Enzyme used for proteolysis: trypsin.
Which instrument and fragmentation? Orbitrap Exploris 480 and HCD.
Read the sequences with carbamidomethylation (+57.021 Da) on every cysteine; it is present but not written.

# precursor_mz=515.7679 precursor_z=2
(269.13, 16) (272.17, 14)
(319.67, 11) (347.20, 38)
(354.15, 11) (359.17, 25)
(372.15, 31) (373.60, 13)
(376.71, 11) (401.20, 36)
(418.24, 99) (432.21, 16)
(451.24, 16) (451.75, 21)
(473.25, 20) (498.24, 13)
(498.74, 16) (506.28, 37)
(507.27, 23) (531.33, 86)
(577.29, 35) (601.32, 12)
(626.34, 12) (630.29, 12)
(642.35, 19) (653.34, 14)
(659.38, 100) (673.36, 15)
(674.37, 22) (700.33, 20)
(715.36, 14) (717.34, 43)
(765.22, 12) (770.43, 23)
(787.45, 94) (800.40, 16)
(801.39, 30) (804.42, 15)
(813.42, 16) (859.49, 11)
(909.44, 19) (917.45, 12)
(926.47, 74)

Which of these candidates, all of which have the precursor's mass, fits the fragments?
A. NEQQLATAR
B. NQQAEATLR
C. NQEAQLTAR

A

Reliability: 99%
Fragment annotation: 347.20 [y3] | 372.15 [b3] | 418.24 [y4] | 531.33 [y5] | 642.35 [y6-NH3] | 659.38 [y6] | 770.43 [y7-NH3] | 787.45 [y7]